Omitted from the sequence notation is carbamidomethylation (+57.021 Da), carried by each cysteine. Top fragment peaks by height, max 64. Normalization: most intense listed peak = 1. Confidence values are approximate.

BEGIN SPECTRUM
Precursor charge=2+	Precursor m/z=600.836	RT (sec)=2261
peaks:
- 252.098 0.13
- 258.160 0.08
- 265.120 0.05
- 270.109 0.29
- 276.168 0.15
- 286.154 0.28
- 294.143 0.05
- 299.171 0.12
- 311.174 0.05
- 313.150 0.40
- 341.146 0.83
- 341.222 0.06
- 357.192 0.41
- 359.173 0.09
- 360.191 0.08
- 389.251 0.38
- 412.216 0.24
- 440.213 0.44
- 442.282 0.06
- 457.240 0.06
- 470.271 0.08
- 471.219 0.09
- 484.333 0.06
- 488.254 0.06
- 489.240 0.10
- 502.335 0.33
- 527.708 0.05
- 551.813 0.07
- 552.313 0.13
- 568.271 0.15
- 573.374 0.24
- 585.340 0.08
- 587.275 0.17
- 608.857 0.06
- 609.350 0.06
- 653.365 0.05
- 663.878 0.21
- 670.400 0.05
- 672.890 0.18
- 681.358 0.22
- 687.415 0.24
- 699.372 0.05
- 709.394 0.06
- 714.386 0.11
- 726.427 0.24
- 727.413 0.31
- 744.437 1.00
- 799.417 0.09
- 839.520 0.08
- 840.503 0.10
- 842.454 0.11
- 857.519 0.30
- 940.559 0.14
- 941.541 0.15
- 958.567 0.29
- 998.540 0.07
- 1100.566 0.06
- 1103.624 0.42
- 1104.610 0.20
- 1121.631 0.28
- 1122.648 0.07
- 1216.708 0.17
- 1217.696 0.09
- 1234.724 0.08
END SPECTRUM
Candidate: VMQLLEQVGLA
Confidence: moderate, 65%
Also possible: anything else [very weak, 35%]
Precursor neutral mass: 1199.657 Da
Interpreted peaks:
b3: 359.17
b5: 585.34
b6: 714.39
b7: 842.45
b9: 998.54

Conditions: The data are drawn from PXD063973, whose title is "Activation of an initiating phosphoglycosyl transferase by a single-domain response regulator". Species: Myxococcus xanthus DK 1622. The sample: strain: DK1622 background; material: cells. Proteolysis was carried out with trypsin. Peptides were fragmented with HCD and the spectra were recorded on Orbitrap Exploris 480.